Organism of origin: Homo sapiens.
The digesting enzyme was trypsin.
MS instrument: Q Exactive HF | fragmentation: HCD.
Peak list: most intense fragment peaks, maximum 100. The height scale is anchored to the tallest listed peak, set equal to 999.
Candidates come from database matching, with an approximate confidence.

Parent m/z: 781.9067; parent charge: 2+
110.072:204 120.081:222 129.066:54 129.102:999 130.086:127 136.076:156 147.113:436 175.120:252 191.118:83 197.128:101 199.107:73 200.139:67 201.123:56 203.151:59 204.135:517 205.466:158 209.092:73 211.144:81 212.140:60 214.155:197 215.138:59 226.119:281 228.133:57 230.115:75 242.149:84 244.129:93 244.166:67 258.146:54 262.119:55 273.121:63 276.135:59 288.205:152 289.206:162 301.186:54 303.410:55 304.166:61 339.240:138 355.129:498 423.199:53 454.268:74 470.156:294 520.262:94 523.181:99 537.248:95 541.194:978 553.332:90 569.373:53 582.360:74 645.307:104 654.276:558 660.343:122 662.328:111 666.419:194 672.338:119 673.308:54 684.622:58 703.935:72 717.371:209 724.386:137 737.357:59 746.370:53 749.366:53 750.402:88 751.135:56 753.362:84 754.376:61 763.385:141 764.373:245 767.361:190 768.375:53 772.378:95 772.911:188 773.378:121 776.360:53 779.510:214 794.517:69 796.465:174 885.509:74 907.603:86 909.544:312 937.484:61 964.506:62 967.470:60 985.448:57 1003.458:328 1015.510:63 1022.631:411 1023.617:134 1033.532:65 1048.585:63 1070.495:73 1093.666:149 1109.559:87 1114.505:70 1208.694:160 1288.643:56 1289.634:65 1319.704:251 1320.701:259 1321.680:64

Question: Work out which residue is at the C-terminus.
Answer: Lysine, K.

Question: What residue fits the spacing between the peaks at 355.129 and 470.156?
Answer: Gap of 115.027 observed, consistent with residue mass 115.027 for aspartate (D).

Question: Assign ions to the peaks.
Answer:
* 129.10 = y1-H2O
* 130.09 = y1-NH3
* 147.11 = y1
* 204.14 = y2
* 211.14 = internal PL
* 226.12 = b2-H2O
* 244.13 = b2
* 339.24 = internal KPL
* 355.13 = y3
* 454.27 = b4
* 470.16 = y4
* 523.18 = y5-H2O
* 541.19 = y5
* 553.33 = internal PLKDV
* 582.36 = b5
* 654.28 = y6
* 660.34 = y12++
* 666.42 = internal PLKDVI
* 724.39 = y13++
* 767.36 = y7
* 772.91 = prec-H2O++
* 796.47 = b7
* 909.54 = b8
* 1022.63 = b9
* 1093.67 = b10
* 1109.56 = y10
* 1208.69 = b11
* 1319.70 = y12
* 1320.70 = y12 M+1

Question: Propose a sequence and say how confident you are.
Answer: DKPLKDVIIADC[Trioxidation]GK 0.90

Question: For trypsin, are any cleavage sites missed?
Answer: 1 left uncut: after K5.

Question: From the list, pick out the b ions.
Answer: b2, b4, b5, b7, b8, b9, b10 and b11.

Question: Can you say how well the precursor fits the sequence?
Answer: The computed m/z is 781.9084; the error is therefore -2.1 ppm.

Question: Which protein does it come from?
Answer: Peptidyl-prolyl cis-trans isomerase B (PPIB, P23284), residues 191 to 204.